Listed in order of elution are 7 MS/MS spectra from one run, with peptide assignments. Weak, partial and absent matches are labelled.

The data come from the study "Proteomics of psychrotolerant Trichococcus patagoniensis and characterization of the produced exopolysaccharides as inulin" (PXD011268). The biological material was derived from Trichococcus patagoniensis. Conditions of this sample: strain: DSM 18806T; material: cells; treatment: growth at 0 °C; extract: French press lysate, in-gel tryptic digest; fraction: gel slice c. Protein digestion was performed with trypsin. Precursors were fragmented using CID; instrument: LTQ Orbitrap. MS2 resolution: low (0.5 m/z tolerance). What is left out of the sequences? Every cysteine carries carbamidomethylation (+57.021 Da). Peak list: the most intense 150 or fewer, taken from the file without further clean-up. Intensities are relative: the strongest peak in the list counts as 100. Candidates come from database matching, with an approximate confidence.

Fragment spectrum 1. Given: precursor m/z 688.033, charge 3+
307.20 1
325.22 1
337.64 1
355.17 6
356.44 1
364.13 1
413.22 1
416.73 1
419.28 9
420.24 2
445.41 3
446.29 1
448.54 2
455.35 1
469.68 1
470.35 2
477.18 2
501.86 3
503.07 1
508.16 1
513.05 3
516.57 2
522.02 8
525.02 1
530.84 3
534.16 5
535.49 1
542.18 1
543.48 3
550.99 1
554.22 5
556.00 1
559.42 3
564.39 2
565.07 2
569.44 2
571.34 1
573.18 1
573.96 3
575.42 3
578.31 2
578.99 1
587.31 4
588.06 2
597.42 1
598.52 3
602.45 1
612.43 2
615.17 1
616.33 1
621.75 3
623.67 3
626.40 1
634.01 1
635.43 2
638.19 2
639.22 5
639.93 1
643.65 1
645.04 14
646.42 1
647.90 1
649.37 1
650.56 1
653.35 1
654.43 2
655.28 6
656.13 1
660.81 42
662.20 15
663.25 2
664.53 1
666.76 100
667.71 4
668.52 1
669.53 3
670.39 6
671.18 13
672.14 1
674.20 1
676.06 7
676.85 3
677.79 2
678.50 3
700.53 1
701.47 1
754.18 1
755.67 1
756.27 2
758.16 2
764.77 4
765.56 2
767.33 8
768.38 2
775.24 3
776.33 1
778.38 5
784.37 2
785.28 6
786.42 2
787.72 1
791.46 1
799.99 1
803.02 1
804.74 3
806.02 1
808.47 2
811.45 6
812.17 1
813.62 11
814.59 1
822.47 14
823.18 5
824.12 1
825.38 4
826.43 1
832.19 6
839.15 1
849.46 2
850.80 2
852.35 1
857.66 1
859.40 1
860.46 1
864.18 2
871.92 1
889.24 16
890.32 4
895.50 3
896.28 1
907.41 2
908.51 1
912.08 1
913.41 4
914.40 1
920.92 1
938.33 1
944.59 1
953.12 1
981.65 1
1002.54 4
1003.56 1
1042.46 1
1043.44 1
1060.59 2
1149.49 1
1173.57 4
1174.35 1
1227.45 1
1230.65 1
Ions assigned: 645.04: y5; 889.24: y7; 1002.54: y8; 764.77: y13²⁺; 534.16: b5; 775.24: b7; 1173.57: b11; 660.81: b12²⁺; 776.33: b7 M+1; 1003.56: y8 M+1
Candidate: TIGYVIQS(+27.99)IGLFPHM(+15.99)DVK
Assignment confidence: long shot

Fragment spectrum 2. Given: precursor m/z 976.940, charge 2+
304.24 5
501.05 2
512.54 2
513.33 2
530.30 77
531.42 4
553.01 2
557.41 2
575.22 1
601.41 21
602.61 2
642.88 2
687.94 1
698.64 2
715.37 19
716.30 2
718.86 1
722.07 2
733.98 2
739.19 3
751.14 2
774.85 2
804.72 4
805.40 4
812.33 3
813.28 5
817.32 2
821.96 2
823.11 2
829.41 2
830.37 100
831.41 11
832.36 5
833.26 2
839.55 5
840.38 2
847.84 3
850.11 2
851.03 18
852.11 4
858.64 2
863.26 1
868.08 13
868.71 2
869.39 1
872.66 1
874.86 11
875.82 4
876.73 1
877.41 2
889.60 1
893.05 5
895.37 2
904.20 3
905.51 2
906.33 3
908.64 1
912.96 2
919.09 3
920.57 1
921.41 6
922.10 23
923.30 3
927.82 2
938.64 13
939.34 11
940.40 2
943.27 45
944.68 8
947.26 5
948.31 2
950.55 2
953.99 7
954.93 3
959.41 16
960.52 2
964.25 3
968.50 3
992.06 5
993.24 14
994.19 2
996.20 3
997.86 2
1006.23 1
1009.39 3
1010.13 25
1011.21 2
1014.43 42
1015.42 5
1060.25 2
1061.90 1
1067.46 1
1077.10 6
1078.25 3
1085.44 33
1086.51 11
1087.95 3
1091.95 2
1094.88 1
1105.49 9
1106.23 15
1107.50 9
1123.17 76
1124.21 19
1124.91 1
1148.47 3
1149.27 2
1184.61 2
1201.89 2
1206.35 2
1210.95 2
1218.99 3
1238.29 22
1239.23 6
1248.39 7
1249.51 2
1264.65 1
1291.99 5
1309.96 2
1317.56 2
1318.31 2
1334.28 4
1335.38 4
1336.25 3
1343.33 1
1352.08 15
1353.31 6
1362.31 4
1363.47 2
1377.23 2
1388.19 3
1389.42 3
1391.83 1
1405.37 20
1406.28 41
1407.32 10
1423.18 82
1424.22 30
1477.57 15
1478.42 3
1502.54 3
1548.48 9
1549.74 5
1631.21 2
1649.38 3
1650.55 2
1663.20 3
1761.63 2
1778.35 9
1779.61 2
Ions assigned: 304.24: y2; 530.30: y4; 601.41: y5; 715.37: y6; 830.37: y7; 943.27: y8; 1014.43: y9; 1085.44: y10; 1248.39: y11; 1477.57: y13; 1548.48: y14; 874.86: y16²⁺; 868.08: b8; 939.34: b9; 1010.13: b10; 1123.17: b11; 1238.29: b12; 812.33: y7-H2O; 813.28: y7-NH3; 851.03: b8-NH3; 922.10: b9-NH3; 993.24: b10-NH3; 1105.49: b11-H2O; 1106.23: b11-NH3; 1335.38: b13-NH3; 1405.37: b14-H2O; 1502.54: b15-H2O; 1761.63: b17-NH3; 531.42: y4 M+1; 602.61: y5 M+1; 716.30: y6 M+1; 831.41: y7 M+1; 852.11: b8-NH3 M+1; 940.40: b9 M+1; 994.19: b10-NH3 M+1; 1011.21: b10 M+1; 1015.42: y9 M+1; 1086.51: y10 M+1; 1124.21: b11 M+1; 1239.23: b12 M+1; 1249.51: y11 M+1; 1336.25: b13-NH3 M+1; 1478.42: y13 M+1
Candidate: GFAEAS(+27.99)NYAAIDNAPEER
Assignment confidence: very likely
Modifications: formylation on S6
From protein: Elongation factor Tu (tuf, A0A2T5IP87)
Species: Trichococcus patagoniensis

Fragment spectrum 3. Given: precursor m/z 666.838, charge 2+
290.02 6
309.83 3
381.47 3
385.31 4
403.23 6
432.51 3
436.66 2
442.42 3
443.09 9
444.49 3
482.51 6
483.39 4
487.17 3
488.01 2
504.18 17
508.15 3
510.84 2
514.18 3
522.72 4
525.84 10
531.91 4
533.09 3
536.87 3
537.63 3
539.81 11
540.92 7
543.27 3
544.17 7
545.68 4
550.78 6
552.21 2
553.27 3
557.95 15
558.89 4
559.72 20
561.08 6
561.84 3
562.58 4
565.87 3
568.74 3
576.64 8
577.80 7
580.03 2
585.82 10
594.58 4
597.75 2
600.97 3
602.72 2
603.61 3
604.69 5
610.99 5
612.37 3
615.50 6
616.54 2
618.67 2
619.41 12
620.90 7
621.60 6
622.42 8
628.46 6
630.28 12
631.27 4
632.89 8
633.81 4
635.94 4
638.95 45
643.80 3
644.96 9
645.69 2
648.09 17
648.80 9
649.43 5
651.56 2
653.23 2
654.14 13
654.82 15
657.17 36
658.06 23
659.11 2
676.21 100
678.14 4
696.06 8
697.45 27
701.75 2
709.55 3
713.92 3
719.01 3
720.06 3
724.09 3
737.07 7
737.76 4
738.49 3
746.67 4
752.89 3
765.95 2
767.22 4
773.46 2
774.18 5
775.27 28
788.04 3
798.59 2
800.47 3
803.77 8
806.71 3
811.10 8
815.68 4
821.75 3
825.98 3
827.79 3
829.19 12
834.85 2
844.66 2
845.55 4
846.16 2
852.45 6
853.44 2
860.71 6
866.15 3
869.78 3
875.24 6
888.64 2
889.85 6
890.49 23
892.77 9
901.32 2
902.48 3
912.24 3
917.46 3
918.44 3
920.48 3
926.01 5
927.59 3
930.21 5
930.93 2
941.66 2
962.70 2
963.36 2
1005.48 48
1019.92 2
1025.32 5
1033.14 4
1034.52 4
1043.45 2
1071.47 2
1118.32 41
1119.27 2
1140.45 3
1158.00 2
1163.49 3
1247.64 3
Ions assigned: 290.02: y2; 403.23: y3; 504.18: y4; 619.41: y5; 676.21: y6; 775.27: y7; 890.49: y8; 1005.48: y9; 1118.32: y10; 559.72: y10²⁺; 443.09: b4; 557.95: b5; 657.17: b6; 829.19: b8; 1043.45: b10; 1140.45: b11-H2O; 558.89: b5 M+1; 1119.27: y10 M+1
Candidate: LTIDDVGDTIS(+27.99)R
Assignment confidence: very likely
Modifications: formylation on S11
From protein: ATP-dependent 6-phosphofructokinase (pfkA, A0A2T5ILH8)
Species: Trichococcus patagoniensis

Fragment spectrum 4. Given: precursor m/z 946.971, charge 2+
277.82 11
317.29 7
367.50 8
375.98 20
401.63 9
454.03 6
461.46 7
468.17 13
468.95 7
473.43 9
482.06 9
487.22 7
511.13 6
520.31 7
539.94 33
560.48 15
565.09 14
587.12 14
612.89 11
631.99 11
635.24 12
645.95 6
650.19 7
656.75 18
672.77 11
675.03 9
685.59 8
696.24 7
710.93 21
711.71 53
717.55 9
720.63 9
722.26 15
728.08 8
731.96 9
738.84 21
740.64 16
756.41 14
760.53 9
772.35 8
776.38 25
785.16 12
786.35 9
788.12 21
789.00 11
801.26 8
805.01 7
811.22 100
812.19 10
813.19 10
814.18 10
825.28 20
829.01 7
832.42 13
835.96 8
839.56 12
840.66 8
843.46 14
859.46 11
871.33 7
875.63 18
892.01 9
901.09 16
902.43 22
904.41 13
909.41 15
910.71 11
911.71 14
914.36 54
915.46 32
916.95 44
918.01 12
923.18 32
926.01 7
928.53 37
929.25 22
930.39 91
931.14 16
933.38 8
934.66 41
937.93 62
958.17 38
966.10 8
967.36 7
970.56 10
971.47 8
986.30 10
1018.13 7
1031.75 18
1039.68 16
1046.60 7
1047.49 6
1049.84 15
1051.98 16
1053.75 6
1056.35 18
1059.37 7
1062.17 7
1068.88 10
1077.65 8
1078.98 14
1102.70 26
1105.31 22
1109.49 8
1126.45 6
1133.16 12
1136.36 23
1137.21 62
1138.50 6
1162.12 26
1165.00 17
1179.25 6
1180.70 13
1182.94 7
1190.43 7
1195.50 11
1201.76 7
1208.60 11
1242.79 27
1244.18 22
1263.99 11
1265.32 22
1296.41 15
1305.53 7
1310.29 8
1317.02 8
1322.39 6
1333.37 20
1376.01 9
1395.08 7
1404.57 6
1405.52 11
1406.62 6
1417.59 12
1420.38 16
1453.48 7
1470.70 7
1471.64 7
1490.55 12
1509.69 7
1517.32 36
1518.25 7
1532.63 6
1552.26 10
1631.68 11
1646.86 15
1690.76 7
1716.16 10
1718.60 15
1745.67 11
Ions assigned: 375.98: y3; 958.17: y9; 1105.31: y10; 1420.38: y13; 675.03: b6; 788.12: b7; 1137.21: b10; 1404.57: b13; 1517.32: b14; 1631.68: b15; 1718.60: b16; 1333.37: y12 or b12; 937.93: prec-H2O²⁺; 789.00: b7 M+1; 1518.25: b14 M+1
Candidate: TIEESDLFS(+27.99)SPVAINSR
Assignment confidence: very likely
Modifications: formylation on S9
From protein: Phosphoserine aminotransferase (serC, A0A2T5IN74)
Species: Trichococcus patagoniensis

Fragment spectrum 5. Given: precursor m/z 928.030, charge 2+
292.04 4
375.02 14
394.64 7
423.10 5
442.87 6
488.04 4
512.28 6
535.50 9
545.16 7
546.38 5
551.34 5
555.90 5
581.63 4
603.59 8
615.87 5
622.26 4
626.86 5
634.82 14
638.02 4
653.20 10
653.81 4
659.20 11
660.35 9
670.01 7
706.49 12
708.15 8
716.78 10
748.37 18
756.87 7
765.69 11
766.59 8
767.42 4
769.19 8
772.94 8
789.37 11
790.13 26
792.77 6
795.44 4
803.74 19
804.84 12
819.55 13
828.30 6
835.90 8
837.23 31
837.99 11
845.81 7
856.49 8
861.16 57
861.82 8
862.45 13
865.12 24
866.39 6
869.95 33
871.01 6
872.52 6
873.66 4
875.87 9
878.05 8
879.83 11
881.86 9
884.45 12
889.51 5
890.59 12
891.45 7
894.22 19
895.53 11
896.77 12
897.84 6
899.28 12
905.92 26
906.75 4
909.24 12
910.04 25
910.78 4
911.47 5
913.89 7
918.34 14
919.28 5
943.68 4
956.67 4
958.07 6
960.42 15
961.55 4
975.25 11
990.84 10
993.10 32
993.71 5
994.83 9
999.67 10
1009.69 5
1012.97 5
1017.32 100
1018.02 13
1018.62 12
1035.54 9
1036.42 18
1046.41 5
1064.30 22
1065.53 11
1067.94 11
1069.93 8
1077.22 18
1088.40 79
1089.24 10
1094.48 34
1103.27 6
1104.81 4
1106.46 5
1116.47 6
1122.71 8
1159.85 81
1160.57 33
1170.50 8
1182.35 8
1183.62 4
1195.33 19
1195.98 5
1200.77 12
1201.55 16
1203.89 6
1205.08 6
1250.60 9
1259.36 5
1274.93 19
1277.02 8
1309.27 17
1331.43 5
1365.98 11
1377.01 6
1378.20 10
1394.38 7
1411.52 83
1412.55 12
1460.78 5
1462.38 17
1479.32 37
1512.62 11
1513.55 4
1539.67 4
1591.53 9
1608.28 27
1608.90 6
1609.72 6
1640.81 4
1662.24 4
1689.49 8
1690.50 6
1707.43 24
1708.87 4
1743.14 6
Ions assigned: 375.02: y3; 488.04: y4; 545.16: y5; 659.20: y6; 790.13: y7; 861.16: y8; 1017.32: y10; 1088.40: y11; 1411.52: y14; 1512.62: y15; 653.20: b6; 837.23: b8; 894.22: b9; 1064.30: b11; 1195.33: b12; 975.25: b10-H2O; 1046.41: b11-H2O; 1591.53: b16-NH3; 1036.42: a11; 918.34: prec-H2O²⁺; 1089.24: y11 M+1; 1412.55: y14 M+1; 1513.55: y15 M+1
Candidate: VIETPIIAGVAMNGIEVK isolated at M+1
Assignment confidence: near certain
Modifications: none
From protein: Flotillin-like protein FloA (floA, A0A2T5IAC3)
Species: Trichococcus patagoniensis

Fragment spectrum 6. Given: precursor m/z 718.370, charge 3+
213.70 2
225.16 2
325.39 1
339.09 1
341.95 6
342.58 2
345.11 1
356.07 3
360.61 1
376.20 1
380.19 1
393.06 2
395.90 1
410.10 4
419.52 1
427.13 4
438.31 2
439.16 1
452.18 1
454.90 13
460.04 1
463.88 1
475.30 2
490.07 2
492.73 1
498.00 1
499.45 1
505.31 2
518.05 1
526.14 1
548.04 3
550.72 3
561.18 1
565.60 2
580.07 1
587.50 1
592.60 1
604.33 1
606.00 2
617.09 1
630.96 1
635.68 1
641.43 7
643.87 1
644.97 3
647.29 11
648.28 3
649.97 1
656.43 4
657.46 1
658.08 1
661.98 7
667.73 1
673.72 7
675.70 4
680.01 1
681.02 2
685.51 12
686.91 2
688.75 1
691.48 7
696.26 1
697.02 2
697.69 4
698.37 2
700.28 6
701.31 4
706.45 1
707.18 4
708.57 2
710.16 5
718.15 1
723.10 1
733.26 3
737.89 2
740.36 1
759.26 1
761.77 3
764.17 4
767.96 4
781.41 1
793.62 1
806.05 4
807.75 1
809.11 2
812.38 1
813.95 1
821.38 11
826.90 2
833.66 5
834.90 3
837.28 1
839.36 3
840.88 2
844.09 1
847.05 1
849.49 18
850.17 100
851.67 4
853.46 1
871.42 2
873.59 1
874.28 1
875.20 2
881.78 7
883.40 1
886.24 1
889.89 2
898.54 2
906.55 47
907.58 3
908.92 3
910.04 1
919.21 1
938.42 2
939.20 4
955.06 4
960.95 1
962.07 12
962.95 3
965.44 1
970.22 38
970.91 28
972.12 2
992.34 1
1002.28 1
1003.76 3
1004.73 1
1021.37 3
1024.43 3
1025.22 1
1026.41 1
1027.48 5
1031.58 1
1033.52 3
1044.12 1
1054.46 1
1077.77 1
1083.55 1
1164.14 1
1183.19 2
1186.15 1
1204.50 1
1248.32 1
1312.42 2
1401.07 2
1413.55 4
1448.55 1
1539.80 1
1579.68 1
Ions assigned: 806.05: y7; 1413.55: y12; 707.18: y12²⁺; 821.38: y14²⁺; 850.17: y15²⁺; 906.55: y16²⁺; 970.91: y17²⁺; 647.29: y17³⁺; 1027.48: y18²⁺; 685.51: y18³⁺; 341.95: b3; 454.90: b4; 1003.76: b18²⁺; 962.07: y17-NH3²⁺
Candidate: VNQIGS(+27.99)LTETFEAIEM(+15.99)AKK
Assignment confidence: likely
Alternative assignments: VNQIGSLTET(+27.99)FEAIEM(+15.99)AKK (long shot)
From protein: Enolase (eno, A0A2T5IN80)
Species: Trichococcus patagoniensis

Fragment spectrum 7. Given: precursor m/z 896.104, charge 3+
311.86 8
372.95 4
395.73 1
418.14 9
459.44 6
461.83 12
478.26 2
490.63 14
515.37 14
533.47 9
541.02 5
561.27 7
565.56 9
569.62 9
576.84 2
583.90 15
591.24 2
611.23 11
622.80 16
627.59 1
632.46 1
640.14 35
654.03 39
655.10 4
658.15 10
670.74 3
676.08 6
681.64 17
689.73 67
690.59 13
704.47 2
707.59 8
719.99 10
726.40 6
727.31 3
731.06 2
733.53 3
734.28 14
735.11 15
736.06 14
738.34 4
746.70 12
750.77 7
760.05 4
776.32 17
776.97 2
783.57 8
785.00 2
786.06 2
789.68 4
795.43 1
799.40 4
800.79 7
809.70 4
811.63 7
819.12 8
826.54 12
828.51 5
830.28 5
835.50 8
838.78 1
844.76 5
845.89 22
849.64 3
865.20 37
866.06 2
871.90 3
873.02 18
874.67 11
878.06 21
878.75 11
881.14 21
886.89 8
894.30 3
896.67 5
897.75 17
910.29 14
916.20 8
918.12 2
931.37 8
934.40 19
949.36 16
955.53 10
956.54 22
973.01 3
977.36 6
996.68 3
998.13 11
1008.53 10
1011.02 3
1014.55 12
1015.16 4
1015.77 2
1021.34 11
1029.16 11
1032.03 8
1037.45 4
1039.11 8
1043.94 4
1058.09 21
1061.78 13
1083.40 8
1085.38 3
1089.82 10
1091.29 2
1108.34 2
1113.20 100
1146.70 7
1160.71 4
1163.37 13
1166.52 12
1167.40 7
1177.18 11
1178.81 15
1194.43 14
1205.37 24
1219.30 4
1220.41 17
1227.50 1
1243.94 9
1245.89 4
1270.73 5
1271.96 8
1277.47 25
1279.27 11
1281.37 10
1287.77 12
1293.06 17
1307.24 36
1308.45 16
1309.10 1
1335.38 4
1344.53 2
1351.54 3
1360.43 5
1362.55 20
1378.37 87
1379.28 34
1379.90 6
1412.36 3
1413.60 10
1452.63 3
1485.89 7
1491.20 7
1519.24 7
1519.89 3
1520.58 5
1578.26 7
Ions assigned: 1166.52: y10; 1281.37: y11; 1378.37: y12; 689.73: y12²⁺; 746.70: y13²⁺; 845.89: y15²⁺; 1205.37: y21²⁺; 533.47: b10²⁺; 1194.43: b11; 1307.24: b12; 654.03: b12²⁺; 865.20: b16²⁺; 1089.82: b20²⁺; 881.14: y7-H2O; 372.95: b4-H2O; 735.11: b7-H2O; 1167.40: y10 M+1; 1379.28: y12 M+1
Candidate: GM(+15.99)ADSFKEIAQLPDPIGYVEEMTK isolated at M+1
Assignment confidence: very likely
Modifications: oxidation on M2
From protein: Gamma-glutamyl phosphate reductase (proA, A0A2T5IFT1)
Species: Trichococcus patagoniensis